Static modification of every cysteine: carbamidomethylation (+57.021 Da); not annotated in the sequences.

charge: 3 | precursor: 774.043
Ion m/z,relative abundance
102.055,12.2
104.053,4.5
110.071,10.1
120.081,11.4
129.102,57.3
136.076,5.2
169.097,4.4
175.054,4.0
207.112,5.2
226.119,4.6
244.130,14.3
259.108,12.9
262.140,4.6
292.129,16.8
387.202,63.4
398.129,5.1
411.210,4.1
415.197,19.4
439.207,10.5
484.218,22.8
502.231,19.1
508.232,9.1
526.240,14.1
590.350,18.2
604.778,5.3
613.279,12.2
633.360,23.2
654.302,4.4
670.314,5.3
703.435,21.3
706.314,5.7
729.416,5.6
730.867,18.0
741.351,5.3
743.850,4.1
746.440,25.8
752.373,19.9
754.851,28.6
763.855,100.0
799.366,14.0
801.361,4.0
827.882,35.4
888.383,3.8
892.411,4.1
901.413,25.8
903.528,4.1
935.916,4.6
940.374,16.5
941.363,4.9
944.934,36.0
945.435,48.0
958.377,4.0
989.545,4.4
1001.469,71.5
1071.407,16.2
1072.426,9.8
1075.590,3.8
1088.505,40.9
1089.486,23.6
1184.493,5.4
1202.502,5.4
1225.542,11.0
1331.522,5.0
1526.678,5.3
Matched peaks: 262.140 is y2 +DK | 633.360 is y5 +SLK[Carbamyl] | 746.440 is y6 +I | 989.545 is y9 +SGV | 958.377 is b8 | 1202.502 is b10 +MI | 129.102 is y1-H2O | 244.130 is y2-H2O | 729.416 is y6-NH3 | 398.129 is b4-H2O | 940.374 is b8-H2O | 941.363 is b8-NH3 | 1071.407 is b9-H2O | 1184.493 is b10-H2O | 935.916 is b17-NH3++ | 102.055 is a1 | 104.053 is imm M | 110.071 is imm H | 136.076 is imm Y
Likeliest peptide: EGNDLYHEMIESGVISLK[Carbamyl]DK 0.35

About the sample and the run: Organism(s): Periplaneta americana. Recorded for this sample: material: brain tissue; treatment: commercial pesticide (Laxman Rekha). enzyme=trypsin. Setup: Q Exactive, HCD.